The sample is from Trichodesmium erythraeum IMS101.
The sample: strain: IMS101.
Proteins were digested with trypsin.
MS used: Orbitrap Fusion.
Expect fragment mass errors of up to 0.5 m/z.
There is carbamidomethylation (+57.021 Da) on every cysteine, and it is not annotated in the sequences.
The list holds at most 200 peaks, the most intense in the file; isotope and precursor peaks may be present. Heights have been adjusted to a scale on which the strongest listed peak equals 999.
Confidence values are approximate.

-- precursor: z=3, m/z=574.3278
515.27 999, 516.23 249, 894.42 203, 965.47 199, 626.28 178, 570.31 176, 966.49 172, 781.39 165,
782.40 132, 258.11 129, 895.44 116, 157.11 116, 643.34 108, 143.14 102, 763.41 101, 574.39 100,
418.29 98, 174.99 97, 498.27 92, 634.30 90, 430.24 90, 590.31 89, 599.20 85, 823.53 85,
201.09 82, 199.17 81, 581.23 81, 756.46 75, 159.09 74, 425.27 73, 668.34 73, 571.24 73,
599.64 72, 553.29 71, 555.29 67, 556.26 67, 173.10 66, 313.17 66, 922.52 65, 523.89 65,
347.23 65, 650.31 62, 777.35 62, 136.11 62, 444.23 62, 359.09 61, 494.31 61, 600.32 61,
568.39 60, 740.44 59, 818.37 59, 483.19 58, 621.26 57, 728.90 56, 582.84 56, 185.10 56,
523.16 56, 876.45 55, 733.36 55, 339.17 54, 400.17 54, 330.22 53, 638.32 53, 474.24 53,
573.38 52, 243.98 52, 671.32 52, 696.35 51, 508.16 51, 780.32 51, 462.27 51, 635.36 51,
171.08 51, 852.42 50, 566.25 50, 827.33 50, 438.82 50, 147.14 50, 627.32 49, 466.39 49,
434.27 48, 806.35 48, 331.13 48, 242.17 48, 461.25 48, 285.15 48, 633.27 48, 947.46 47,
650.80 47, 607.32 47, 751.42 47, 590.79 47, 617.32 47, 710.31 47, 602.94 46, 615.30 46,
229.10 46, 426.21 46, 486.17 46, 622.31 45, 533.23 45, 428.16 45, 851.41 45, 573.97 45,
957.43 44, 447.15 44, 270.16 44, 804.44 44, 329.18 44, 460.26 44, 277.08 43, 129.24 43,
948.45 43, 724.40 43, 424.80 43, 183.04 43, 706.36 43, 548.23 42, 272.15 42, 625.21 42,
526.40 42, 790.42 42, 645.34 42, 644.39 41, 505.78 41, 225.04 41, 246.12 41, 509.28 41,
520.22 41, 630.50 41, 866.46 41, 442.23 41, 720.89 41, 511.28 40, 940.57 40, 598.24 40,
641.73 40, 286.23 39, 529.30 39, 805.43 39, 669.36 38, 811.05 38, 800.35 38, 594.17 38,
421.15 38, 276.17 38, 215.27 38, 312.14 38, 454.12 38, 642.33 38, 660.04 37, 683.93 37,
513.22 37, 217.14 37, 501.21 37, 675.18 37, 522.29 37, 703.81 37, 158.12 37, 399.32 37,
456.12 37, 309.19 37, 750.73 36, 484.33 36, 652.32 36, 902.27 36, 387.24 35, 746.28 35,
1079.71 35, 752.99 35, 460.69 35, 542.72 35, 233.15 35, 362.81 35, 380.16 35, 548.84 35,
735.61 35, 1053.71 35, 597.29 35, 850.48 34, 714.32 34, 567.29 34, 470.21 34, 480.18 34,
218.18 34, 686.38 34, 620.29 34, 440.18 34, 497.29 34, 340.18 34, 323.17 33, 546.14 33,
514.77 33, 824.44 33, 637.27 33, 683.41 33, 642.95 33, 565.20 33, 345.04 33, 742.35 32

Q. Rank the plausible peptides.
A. AASTLHSLIALQPATAR - 0.99

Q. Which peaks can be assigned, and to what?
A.
- y5, 515.27
- y5 iso1, 516.23
- b9, 894.42
- b10, 965.47
- y6-NH3, 626.28
- b8, 781.39
- y5^2+, 258.11
- b9 iso1, 895.44
- y1-H2O, 157.11
- y6, 643.34
- b2, 143.14
- b8-H2O, 763.41
- y4, 418.29
- y1, 174.99
- y5-NH3 or y14^3+, 498.27
- b6, 581.23
- b7, 668.34
- y3, 347.23
- b5, 444.23
- y6-NH3 iso1, 627.32
- y6 iso1, 644.39
- y2, 246.12
- y9, 940.57
- b7 iso1, 669.36

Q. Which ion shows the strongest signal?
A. At m/z 515.27 the ion is y5, which denotes the last 5 residues (PATAR), charge 1+.